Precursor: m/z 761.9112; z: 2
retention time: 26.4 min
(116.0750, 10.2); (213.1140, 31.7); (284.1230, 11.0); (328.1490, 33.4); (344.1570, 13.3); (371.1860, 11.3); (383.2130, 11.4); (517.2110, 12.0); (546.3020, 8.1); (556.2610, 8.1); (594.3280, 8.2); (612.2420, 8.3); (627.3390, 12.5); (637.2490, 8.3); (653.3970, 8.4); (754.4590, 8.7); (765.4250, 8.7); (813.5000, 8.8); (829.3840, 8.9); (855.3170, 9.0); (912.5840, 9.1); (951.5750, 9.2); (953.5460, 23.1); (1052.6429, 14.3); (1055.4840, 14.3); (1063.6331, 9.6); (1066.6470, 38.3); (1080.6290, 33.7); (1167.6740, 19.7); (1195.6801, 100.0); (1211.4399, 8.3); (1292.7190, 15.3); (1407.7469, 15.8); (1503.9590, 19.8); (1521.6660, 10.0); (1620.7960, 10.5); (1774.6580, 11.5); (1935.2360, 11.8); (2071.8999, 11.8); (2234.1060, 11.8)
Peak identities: y1 (116.0750), y3 (328.1490), b3 (284.1230), b9 (953.5460), b10 (1066.6470), b11 (1195.6801), b12 (1292.7190), b13 (1407.7469), a11 (1167.6740)
Peptide call: DPAVIRSLTLEPDP, probability 90%
Modified residues: none; Chemical formula: C67H111N17O23; Calculated mass: 1521.8039 Da; Mass error: +2.6 ppm; Matched intensity: 42%; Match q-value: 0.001; Protein match: Ganglioside GM2 activator (GM2A, P17900); Position in protein: 44-57; Organism: Homo sapiens; Precursor neutral mass: 1521.808 Da; Order not fixed by the main ion series: D1-A3, V4-T9

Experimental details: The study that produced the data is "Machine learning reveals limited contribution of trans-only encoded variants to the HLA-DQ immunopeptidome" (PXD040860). This one is from Homo sapiens. The sample: run type: fraction series; strain: IHW09093; material: HLA-homozygous B lymphoblastoid cells; medium: RPMI with 15% fetal bovine serum and sodium pyruvate; extract: HLA-DQ-bound peptides (SPVL3 antibody affinity eluate); fraction: RP-HPLC fraction 22. Undigested sample; no protease applied. Instrument for these spectra: TripleTOF 5600.